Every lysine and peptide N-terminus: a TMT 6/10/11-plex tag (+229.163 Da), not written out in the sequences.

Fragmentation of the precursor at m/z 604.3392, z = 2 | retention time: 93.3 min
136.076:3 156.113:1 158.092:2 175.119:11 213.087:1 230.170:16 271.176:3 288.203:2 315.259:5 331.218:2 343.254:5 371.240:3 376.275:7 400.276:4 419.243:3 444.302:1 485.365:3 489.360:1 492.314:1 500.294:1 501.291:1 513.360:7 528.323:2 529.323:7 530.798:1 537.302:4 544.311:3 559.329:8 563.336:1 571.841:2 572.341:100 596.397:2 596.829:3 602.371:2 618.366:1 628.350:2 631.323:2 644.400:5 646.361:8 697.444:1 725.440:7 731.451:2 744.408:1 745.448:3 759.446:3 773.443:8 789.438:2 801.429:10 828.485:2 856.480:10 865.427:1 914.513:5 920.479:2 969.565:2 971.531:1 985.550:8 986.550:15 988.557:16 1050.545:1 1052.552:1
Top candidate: LGLMEM(ox)IR
Confidence: 50%
Other possibilities: LGLM(ox)EMIR (prob. 45%)
The peaks do not settle the modification site.
Annotation (first sequence):
| m/z | ion |
|---|---|
| 572.341 | precursor-CH4SO^2+ |
| 230.170 | cleaved tag |
| 175.119 | y(1) |
| 856.480 | b(6)-CH4SO |
| 801.429 | y(7)-CH4SO |
| 773.443 | b(5) |
| 513.360 | b(3) |
| 343.254 | b(1) |
| 315.259 | a(1) |
| 644.400 | b(4) |
| 400.276 | b(2) |
| 485.365 | a(3) |
| 271.176 | y(2)-NH3 |
| 371.240 | y(3)-CH4SO |
| 745.448 | a(5) |
| 158.092 | y(1)-NH3 |
| 920.479 | b(6) |
| 631.323 | y(5)-CH4SO |
| 288.203 | y(2) |
| 969.565 | b(7)-CH4SO |
| 865.427 | y(7) |
| 744.408 | y(6)-CH4SO |

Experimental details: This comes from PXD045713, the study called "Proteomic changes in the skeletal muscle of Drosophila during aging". The sample derives from Drosophila melanogaster. Experimental condition: run type: fraction series; strain: w1118; material: thorax (skeletal muscle), male; mixed conditions: age 1 week and 8 weeks; fraction: 14. Enzyme: trypsin. Recorded with HCD fragmentation (instrument: Orbitrap Fusion).